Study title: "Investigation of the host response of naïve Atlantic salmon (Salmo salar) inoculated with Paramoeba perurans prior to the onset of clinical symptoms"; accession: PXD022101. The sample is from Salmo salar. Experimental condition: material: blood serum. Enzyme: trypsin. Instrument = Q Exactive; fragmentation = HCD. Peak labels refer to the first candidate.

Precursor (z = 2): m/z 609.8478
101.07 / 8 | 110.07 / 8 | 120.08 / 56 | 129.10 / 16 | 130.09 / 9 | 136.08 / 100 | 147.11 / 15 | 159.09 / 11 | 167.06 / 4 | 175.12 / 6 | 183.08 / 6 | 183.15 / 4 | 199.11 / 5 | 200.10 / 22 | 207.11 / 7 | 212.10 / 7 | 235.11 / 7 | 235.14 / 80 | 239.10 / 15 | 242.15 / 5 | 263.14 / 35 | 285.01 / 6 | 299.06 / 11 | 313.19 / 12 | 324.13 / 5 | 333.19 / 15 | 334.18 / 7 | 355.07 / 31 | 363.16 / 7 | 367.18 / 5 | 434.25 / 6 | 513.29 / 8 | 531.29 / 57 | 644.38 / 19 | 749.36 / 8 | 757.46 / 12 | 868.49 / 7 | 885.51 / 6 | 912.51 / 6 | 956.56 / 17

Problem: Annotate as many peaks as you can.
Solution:
147.11 y1 +K
333.19 y2 +W
531.29 y4 +PT
644.38 y5 +L
757.46 y6 +I
956.56 y8 +AQ
263.14 b2 +VY
334.18 b3 +A
129.10 y1-H2O
130.09 y1-NH3
513.29 y4-H2O
868.49 b8-H2O
235.14 a2
199.11 internal PT
200.10 internal AQ
207.11 internal YA-CO
235.11 internal YA
242.15 internal QI
313.19 internal AQI
363.16 internal YAQ
101.07 immonium Q
136.08 immonium Y
159.09 immonium W

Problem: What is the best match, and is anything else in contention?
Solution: VYAQILPTWK
Assignment confidence: secure, 99%

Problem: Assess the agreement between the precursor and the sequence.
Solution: The calculated m/z is 609.8477, so the error is +0.2 ppm.